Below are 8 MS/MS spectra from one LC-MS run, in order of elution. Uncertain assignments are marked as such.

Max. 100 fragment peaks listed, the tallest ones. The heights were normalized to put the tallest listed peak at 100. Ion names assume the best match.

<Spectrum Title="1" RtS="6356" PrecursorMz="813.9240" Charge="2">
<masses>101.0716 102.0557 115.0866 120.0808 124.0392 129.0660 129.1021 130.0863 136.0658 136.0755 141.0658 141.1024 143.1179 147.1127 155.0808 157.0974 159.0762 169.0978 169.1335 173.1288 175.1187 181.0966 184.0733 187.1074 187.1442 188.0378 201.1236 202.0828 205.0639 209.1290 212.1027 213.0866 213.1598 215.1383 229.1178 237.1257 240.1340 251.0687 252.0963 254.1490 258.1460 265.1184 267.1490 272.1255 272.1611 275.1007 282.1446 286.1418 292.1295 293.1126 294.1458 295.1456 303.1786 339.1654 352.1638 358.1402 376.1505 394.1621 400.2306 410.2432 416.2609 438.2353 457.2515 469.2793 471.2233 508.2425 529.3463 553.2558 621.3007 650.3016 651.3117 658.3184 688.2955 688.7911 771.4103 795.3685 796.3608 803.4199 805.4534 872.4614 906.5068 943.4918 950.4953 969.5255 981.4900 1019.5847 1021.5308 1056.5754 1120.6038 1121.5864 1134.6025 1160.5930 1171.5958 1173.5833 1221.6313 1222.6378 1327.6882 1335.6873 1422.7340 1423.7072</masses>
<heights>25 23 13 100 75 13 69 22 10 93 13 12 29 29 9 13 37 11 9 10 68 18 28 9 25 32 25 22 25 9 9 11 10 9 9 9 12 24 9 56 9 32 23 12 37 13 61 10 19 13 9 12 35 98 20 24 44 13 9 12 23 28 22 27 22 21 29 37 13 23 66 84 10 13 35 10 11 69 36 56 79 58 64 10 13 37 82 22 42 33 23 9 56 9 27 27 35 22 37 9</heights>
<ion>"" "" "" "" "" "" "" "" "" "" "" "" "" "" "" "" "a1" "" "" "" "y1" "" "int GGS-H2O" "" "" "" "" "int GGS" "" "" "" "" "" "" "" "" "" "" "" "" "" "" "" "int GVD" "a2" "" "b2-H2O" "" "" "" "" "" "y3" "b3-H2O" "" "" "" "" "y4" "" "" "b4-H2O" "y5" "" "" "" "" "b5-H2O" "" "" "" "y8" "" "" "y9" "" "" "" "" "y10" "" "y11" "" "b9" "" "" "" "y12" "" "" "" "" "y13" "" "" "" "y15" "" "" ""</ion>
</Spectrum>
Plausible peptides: {"E[Carbamidomethyl]LGVDLATIGGSGPAGR": "50%"}

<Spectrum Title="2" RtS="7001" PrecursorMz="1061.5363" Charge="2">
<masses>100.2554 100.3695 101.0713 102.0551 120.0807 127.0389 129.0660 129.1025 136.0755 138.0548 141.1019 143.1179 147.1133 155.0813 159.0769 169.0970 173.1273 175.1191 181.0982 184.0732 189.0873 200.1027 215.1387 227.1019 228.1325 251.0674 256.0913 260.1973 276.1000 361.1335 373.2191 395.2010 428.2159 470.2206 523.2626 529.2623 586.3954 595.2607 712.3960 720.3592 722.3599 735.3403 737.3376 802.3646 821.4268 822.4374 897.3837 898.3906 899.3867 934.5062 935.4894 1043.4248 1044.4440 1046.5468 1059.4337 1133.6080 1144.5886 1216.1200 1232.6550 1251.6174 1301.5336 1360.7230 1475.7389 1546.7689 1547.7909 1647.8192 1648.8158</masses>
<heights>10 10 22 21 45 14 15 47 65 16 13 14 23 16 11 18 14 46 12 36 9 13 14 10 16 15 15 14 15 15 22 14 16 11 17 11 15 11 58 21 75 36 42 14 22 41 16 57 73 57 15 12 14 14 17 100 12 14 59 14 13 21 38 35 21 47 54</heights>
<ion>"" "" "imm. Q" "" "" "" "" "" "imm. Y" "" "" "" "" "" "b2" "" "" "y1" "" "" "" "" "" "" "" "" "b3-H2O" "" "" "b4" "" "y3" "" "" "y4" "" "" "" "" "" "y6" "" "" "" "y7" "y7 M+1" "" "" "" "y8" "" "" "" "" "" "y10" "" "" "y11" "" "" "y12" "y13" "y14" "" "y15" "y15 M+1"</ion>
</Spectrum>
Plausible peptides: {"GTDSITADQVAQLVAQQGYR with an M+1 precursor": "99%"}
Organism: Chlorella vulgaris

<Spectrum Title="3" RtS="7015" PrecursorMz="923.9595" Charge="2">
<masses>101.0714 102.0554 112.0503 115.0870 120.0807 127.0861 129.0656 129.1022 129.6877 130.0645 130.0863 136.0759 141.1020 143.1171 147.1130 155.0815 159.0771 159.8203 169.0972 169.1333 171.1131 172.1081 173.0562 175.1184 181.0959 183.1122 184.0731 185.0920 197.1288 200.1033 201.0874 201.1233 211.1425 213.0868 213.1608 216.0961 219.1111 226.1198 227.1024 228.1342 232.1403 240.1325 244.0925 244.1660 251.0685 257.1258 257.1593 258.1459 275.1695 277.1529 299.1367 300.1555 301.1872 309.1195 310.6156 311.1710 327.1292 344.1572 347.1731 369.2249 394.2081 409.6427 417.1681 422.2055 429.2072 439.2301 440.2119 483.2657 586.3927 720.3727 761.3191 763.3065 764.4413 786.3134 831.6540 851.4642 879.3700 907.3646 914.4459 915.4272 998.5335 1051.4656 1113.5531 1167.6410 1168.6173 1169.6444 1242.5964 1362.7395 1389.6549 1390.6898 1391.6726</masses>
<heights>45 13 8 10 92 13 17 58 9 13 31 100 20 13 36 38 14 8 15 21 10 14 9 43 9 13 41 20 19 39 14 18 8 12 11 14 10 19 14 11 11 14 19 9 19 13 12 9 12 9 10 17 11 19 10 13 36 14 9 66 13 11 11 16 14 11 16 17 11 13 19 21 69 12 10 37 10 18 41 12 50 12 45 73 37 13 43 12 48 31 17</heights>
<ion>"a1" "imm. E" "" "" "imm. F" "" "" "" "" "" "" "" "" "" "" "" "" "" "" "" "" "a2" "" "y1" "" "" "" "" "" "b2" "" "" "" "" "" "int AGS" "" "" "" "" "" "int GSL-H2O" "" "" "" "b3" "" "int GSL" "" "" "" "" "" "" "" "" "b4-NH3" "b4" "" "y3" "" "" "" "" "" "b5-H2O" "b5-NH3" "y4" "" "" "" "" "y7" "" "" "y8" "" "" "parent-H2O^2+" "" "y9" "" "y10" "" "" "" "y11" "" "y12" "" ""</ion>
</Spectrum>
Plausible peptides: {"QAGSLFEDFSPAINPPR with an M+1 precursor": "99%"}
Organism: Chlorella vulgaris

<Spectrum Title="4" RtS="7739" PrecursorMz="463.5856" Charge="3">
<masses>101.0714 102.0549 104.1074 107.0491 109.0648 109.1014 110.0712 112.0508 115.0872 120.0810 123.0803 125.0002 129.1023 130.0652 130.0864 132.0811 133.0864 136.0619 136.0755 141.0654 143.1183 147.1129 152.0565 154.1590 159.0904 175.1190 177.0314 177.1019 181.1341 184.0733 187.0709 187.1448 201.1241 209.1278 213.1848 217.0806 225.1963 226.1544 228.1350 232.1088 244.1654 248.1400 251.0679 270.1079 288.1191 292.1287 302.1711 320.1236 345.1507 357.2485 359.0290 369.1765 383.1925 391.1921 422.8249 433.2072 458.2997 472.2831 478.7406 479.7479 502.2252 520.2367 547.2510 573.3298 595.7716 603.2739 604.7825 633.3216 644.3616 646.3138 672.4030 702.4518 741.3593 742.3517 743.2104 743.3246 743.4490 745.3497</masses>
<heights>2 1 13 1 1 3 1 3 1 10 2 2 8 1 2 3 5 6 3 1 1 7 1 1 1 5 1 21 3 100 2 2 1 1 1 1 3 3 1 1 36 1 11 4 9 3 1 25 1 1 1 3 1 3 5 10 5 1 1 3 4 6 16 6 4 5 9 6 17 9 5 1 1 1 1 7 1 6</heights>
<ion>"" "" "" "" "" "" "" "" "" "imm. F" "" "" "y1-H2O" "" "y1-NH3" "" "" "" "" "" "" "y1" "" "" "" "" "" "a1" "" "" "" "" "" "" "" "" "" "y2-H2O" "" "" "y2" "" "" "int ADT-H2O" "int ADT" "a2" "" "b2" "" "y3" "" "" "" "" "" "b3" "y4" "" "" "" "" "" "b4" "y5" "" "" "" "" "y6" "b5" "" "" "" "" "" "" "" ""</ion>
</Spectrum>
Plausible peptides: {"[Carbamidomethyl]-FDINVVADTLPK": "70%"}

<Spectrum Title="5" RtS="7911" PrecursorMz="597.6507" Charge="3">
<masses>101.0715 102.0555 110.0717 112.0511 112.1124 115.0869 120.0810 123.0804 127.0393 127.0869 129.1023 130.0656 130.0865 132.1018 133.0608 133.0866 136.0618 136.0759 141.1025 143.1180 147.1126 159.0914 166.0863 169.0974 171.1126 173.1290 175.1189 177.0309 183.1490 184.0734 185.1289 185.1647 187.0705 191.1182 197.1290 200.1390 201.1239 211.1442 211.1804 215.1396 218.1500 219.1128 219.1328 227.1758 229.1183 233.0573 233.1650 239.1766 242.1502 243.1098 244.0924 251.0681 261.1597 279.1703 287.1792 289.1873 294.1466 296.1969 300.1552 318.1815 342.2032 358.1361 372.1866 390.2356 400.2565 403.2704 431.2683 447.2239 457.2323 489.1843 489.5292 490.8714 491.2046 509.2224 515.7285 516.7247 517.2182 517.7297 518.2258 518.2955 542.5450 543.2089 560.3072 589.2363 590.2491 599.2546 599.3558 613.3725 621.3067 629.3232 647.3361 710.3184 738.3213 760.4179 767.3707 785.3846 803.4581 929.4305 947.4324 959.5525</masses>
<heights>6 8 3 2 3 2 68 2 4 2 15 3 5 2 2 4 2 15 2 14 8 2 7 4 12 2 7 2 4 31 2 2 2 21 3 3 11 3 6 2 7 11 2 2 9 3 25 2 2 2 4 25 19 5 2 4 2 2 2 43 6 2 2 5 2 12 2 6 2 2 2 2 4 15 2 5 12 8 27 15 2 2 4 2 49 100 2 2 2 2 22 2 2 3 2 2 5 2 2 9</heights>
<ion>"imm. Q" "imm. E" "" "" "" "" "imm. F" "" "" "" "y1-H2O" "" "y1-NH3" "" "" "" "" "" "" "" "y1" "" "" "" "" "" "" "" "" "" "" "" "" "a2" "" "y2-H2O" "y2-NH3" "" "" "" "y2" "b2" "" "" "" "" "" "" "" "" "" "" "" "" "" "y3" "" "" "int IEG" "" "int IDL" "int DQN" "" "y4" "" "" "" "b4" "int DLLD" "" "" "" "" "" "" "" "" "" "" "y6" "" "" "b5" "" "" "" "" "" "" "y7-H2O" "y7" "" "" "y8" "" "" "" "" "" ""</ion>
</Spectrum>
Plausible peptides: {"AFIDLLDQNIEGATAAK with an M+1 precursor": "98%"}
Organism: Chlorella vulgaris

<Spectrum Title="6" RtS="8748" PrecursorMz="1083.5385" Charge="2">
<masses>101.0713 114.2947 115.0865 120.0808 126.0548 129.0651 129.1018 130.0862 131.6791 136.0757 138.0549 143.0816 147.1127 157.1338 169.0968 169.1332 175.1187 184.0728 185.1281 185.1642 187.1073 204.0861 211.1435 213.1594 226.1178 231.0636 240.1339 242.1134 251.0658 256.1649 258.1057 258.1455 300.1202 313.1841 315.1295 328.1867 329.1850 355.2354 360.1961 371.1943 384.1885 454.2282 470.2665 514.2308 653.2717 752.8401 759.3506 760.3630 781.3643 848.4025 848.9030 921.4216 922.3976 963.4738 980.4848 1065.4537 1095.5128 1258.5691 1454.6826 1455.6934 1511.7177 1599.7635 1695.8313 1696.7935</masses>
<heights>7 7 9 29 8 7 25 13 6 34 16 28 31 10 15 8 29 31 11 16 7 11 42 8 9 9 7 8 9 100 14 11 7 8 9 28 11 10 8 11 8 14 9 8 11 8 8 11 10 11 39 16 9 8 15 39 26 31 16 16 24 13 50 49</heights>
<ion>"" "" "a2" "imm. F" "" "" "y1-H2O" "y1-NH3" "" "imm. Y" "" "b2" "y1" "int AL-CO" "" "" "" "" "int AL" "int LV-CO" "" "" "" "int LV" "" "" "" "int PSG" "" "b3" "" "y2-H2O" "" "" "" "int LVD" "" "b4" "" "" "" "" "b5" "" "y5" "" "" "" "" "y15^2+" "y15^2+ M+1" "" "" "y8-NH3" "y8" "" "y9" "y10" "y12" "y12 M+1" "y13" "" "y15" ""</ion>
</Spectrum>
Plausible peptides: {"AALVDPSGPVYDTLLDDFEK with an M+1 precursor": "99%"}
Organism: Chlorella vulgaris

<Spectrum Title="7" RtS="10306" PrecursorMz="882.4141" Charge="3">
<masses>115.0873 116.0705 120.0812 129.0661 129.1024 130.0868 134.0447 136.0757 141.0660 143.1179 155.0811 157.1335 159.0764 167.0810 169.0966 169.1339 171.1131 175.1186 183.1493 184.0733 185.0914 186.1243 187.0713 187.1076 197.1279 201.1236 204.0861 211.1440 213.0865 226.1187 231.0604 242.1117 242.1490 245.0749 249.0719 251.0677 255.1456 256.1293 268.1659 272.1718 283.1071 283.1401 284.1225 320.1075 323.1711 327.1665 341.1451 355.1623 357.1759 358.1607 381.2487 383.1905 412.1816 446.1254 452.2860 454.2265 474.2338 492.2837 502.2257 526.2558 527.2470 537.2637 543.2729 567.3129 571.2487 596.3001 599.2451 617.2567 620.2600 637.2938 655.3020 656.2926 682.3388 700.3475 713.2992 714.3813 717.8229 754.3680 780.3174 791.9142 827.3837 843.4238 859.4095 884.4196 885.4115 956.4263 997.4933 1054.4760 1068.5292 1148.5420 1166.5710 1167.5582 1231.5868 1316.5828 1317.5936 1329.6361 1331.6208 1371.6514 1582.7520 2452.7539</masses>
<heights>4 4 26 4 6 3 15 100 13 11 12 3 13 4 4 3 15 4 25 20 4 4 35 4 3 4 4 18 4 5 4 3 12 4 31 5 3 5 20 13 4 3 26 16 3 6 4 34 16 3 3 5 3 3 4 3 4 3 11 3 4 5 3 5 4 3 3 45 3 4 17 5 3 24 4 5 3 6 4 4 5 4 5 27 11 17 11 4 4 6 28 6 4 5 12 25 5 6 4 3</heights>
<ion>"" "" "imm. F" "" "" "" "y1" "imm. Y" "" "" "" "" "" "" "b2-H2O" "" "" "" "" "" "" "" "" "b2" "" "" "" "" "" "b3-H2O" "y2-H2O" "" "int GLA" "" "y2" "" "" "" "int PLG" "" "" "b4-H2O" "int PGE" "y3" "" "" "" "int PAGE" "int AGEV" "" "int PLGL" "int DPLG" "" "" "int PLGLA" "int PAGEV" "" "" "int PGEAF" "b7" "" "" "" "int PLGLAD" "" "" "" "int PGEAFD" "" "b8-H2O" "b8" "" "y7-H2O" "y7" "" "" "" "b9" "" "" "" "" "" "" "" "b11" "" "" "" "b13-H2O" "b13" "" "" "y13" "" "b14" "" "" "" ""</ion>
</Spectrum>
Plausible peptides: {"VSGGPAGEVSDPLYPGEAFDPLGLADD": "90%"}
Organism: Chlorella vulgaris
Cleavage: one end was not made by the enzyme

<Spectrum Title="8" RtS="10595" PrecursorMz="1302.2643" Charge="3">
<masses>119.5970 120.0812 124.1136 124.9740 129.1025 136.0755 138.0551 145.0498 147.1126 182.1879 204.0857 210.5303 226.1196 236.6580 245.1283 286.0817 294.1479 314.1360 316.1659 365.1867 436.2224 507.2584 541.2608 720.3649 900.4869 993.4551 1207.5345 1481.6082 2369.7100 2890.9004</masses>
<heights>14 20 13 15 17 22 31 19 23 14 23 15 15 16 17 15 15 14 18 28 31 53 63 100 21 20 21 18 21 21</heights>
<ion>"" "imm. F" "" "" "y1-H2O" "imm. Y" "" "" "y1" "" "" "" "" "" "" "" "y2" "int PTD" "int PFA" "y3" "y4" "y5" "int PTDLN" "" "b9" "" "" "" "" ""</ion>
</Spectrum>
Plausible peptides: {"QVASSLNSILPTDLNPFAFDEEDYDDDELAAAAAM[Oxidation]K with an M+2 precursor": "50%", "QVASSLNSILPTDLN[Deamidated]PFAFDEEDYDDDELAAAAAM[Oxidation]K with an M+1 precursor": "10%"}

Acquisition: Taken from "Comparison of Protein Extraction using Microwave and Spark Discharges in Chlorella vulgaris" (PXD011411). The sample was obtained from Chlorella vulgaris. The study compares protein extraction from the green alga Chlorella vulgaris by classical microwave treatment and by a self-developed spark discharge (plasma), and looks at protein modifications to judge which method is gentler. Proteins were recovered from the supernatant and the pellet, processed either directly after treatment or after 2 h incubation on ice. Pellets bead-homogenised in TRIS/NaCl/TCEP buffer with CHAPS rinse; acetone precipitation, TCEP reduction, iodoacetamide alkylation, trypsin digestion, C18 stage-tip desalting; nano-LC reversed-phase C18 245 min gradient on Q Exactive, DDA Top10 HCD, label-free. Conditions of this sample: material: whole cells; treatment: spark discharge; extract: pellet; time: directly processed. Enzyme used for proteolysis: trypsin. Setup: Q Exactive, HCD.